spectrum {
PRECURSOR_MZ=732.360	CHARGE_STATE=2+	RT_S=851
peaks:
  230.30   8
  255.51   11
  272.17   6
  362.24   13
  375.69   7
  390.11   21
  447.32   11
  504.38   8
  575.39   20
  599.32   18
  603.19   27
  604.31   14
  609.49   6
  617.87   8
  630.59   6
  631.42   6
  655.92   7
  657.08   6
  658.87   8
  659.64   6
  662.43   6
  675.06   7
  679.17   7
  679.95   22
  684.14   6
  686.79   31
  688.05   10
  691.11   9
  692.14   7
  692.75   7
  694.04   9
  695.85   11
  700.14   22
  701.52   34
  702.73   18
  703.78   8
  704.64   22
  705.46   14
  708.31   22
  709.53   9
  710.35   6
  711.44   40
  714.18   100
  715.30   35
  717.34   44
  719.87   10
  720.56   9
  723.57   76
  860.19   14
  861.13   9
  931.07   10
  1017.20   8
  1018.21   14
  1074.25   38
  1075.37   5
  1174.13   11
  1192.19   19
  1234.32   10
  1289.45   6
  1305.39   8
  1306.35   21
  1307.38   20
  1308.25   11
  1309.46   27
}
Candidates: {"[+229.1629]-C[+57.0215]GGVEQASSSPR": 0.99}
PTMs: a TMT 6/10/11-plex tag on the N-terminus and carbamidomethylation on C1
Share of listed intensity explained: 37%
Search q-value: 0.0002
Protein match: Zinc finger MYM-type protein 4 (ZMYM4, Q5VZL5)
Location: 1232-1243
Measured neutral mass: 1462.705 Da
Peak identities: 714.18 -> b5-H2O; 723.57 -> prec-H2O++; 1074.25 -> y11; 715.30 -> b5-H2O isotope; 603.19 -> b4; 390.11 -> b1; 1192.19 -> b10; 1018.21 -> b8; 604.31 -> b4 isotope; 860.19 -> b6; 931.07 -> b7; 1017.20 -> y10; 272.17 -> y2; 1289.45 -> b11; 1075.37 -> y11 isotope

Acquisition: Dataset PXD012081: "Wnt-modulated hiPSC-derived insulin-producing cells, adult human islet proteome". The origin of the sample is Homo sapiens. Sample conditions: run type: fraction series; material: hiPSC-derived pancreatic endocrine cells and adult pancreatic islets (mixed in TMT pool); extract: basic pH reversed-phase peptide fraction. The sample was digested using trypsin. Spectra from Orbitrap Fusion, fragmentation method CID. Fragment masses are of low resolution, good to about 0.5 m/z.